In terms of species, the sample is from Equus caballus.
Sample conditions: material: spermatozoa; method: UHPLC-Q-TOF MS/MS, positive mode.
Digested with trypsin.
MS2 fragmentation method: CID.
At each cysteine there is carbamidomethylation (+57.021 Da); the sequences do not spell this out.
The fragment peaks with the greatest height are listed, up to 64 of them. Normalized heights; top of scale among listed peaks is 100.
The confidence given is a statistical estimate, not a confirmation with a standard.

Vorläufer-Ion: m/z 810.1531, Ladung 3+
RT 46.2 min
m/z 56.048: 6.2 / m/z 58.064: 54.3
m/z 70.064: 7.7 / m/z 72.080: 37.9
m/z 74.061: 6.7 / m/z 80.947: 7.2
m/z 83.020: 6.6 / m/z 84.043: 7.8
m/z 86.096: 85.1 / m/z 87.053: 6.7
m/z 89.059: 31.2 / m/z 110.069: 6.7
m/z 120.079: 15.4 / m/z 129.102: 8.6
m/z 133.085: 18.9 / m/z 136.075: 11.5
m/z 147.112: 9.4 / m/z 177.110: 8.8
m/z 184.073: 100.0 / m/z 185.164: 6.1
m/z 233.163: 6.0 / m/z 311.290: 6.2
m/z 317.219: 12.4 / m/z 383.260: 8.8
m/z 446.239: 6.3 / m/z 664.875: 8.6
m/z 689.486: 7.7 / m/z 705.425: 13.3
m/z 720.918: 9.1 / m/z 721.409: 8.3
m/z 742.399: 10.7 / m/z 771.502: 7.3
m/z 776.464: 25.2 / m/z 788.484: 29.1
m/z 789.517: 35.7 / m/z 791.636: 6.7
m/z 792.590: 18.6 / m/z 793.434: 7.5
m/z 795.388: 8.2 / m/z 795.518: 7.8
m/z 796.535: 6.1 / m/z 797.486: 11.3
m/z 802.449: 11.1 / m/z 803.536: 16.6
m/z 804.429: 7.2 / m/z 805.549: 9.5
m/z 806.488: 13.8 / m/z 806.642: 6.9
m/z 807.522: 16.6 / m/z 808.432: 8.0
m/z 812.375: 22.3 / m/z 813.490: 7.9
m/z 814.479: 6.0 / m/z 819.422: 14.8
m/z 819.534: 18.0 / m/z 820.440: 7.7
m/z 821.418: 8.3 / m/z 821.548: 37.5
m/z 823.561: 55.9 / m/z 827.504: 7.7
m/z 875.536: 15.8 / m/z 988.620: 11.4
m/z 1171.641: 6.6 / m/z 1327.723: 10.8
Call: GAFGTLNQLGIVVGILVAQIFGLK (fairly high)
Chemical formula: C115H190N28O29
Intensity explained: 27%
Protein's organism: Equus caballus
Observed mass: 2427.437 Da
Order taken from the database: G1-V12, V13-G14, Q19-F21, G22-L23
Fragment ions:
m/z 56.048: 6.2 <unassigned> / m/z 58.064: 54.3 <unassigned>
m/z 70.064: 7.7 <unassigned> / m/z 72.080: 37.9 <V immonium>
m/z 74.061: 6.7 <y(1)(2+)> / m/z 80.947: 7.2 <unassigned>
m/z 83.020: 6.6 <unassigned> / m/z 84.043: 7.8 <Q-NH3 immonium>
m/z 86.096: 85.1 <L/I immonium> / m/z 87.053: 6.7 <unassigned>
m/z 89.059: 31.2 <unassigned> / m/z 110.069: 6.7 <unassigned>
m/z 120.079: 15.4 <F immonium> / m/z 129.102: 8.6 <y(1)-H2O>
m/z 133.085: 18.9 <unassigned> / m/z 136.075: 11.5 <unassigned>
m/z 147.112: 9.4 <y(1)> / m/z 177.110: 8.8 <unassigned>
m/z 184.073: 100.0 <unassigned> / m/z 185.164: 6.1 <unassigned>
m/z 233.163: 6.0 <unassigned> / m/z 311.290: 6.2 <unassigned>
m/z 317.219: 12.4 <y(3)> / m/z 383.260: 8.8 <unassigned>
m/z 446.239: 6.3 <internal QIFG> / m/z 664.875: 8.6 <unassigned>
m/z 689.486: 7.7 <unassigned> / m/z 705.425: 13.3 <y(6)>
m/z 720.918: 9.1 <unassigned> / m/z 721.409: 8.3 <unassigned>
m/z 742.399: 10.7 <unassigned> / m/z 771.502: 7.3 <unassigned>
m/z 776.464: 25.2 <y(7)> / m/z 788.484: 29.1 <unassigned>
m/z 789.517: 35.7 <unassigned> / m/z 791.636: 6.7 <unassigned>
m/z 792.590: 18.6 <unassigned> / m/z 793.434: 7.5 <unassigned>
m/z 795.388: 8.2 <unassigned> / m/z 795.518: 7.8 <unassigned>
m/z 796.535: 6.1 <unassigned> / m/z 797.486: 11.3 <unassigned>
m/z 802.449: 11.1 <unassigned> / m/z 803.536: 16.6 <unassigned>
m/z 804.429: 7.2 <unassigned> / m/z 805.549: 9.5 <unassigned>
m/z 806.488: 13.8 <unassigned> / m/z 806.642: 6.9 <unassigned>
m/z 807.522: 16.6 <unassigned> / m/z 808.432: 8.0 <unassigned>
m/z 812.375: 22.3 <unassigned> / m/z 813.490: 7.9 <unassigned>
m/z 814.479: 6.0 <unassigned> / m/z 819.422: 14.8 <unassigned>
m/z 819.534: 18.0 <unassigned> / m/z 820.440: 7.7 <unassigned>
m/z 821.418: 8.3 <unassigned> / m/z 821.548: 37.5 <unassigned>
m/z 823.561: 55.9 <unassigned> / m/z 827.504: 7.7 <unassigned>
m/z 875.536: 15.8 <y(8)> / m/z 988.620: 11.4 <y(9)>
m/z 1171.641: 6.6 <b(12)> / m/z 1327.723: 10.8 <b(14)>